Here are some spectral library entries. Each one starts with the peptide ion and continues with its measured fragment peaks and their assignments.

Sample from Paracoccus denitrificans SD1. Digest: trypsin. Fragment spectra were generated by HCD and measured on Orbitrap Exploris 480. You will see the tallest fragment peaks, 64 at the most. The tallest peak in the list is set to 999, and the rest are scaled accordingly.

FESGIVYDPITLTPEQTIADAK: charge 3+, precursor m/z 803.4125
169.13	45	?
183.15	76	?
187.14	86	int IT-CO
199.11	46	int TP
215.14	95	int IT
217.14	45	?
218.15	112	y2+
227.10	45	int PE
249.12	193	a2+
251.15	43	?
258.14	89	int SGI
277.12	228	b2+
294.18	131	int PIT-H2O
312.19	60	int PIT
355.16	69	int PEQ
357.21	55	int SGIV
364.15	41	b3+
378.16	48	int VYD
387.19	38	y4-NH3+
404.21	94	y4+
409.21	47	?
421.17	49	b4+
438.20	39	?
456.21	59	int TPEQ
486.75	264	y9++
504.74	83	?
506.26	128	a5+
534.26	135	b5+
537.28	66	y10++
551.28	52	?
572.27	43	?
588.30	38	?
605.33	39	a6+
618.35	54	?
633.33	91	b6+
635.31	63	?
640.33	42	int PEQTIA
671.34	43	?
672.36	66	?
672.87	140	?
729.38	47	y7-NH3+
740.91	42	?
746.41	92	y7+
755.36	72	?
796.39	48	b7+
856.41	47	?
874.46	67	?
875.45	118	y8+
893.40	45	b8-H2O+
903.48	40	?
911.41	203	b8+
954.49	38	y9-H2O+
958.52	106	?
959.53	111	?
972.50	999	y9+
1073.55	255	y10+
1075.57	53	?
1105.58	40	?
1121.55	37	b10+
1186.62	75	y11+
1204.59	99	b11-H2O+
1222.61	53	b11+
1287.69	135	y12+
1361.72	40	?
Estimated confidence: 0.99